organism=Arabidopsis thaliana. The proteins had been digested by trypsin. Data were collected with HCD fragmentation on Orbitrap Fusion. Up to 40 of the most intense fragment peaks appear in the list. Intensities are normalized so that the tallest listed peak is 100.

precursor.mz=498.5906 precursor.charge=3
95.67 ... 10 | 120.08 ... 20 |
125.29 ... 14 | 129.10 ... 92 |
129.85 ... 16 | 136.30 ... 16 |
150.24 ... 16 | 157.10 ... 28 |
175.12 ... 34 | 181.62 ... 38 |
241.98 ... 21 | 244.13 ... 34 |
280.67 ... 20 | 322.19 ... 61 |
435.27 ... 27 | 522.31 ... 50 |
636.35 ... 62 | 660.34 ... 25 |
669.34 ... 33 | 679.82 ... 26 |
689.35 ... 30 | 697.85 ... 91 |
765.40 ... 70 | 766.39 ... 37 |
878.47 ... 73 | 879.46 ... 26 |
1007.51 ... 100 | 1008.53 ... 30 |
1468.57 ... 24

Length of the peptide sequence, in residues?
13 residues in total.

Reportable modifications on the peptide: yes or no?
None to report.

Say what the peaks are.
175.12: y1 | 322.19: y2 | 435.27: y3 | 522.31: y4 | 636.35: y5 | 765.40: y6 | 878.47: y7 | 1007.51: y8 | 669.34: y11++ | 697.85: y12++ | 157.10: b2 | 244.13: b3 | 129.10: a2 | 120.08: F immonium

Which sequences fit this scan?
{"VGSDKELENSLFR": "99%"}

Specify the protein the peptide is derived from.
Sugar transporter ERD6-like 17 (SFP1, Q94CI7), residues 213 to 225 (not unique: other genes encoding it, 4).

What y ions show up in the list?
y1, y2, y3, y4, y5, y6, y7, y8, y11 and y12.

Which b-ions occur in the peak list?
b2 and b3.

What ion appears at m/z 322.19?
It is y2 at m/z 322.19: the last 2 residues (FR), charge 1+.